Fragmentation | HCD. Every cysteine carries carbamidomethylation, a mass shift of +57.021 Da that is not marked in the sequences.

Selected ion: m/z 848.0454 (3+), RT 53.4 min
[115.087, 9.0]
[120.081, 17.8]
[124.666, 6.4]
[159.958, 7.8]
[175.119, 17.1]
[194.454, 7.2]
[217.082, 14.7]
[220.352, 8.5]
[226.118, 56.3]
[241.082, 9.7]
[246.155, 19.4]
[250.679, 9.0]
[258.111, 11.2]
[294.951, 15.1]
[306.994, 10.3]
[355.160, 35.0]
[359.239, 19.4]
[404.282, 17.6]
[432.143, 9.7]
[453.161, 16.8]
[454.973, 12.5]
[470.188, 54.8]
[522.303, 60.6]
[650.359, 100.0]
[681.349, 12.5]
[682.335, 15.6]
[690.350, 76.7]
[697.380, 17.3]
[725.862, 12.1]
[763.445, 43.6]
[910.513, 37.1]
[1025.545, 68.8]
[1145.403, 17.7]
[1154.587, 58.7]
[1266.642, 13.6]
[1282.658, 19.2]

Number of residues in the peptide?
It contains 22 residues.

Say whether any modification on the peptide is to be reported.
No modifications to list.

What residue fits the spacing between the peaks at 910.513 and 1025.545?
Taking the difference yields 115.032, in agreement with aspartate (D), residue mass 115.027.

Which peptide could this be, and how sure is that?
SESTEQEEGDAPQEDFIQYIAR (99%)

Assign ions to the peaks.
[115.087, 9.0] unknown
[120.081, 17.8] imm F
[124.666, 6.4] unknown
[159.958, 7.8] unknown
[175.119, 17.1] y1
[194.454, 7.2] unknown
[217.082, 14.7] b2
[220.352, 8.5] unknown
[226.118, 56.3] int. PQ
[241.082, 9.7] unknown
[246.155, 19.4] y2
[250.679, 9.0] unknown
[258.111, 11.2] unknown
[294.951, 15.1] unknown
[306.994, 10.3] unknown
[355.160, 35.0] int. PQE
[359.239, 19.4] y3
[404.282, 17.6] unknown
[432.143, 9.7] unknown
[453.161, 16.8] unknown
[454.973, 12.5] unknown
[470.188, 54.8] int. PQED
[522.303, 60.6] y4
[650.359, 100.0] y5
[681.349, 12.5] y11-H2O++
[682.335, 15.6] unknown
[690.350, 76.7] y11++
[697.380, 17.3] unknown
[725.862, 12.1] y12++
[763.445, 43.6] y6
[910.513, 37.1] y7
[1025.545, 68.8] y8
[1145.403, 17.7] unknown
[1154.587, 58.7] y9
[1266.642, 13.6] unknown
[1282.658, 19.2] unknown

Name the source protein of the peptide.
Voltage-dependent calcium channel beta subunit-associated regulatory protein (CBARP, Q8N350), residues 341 to 362.

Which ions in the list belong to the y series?
y1, y2, y3, y4, y5, y6, y7, y8, y9, y11 and y12.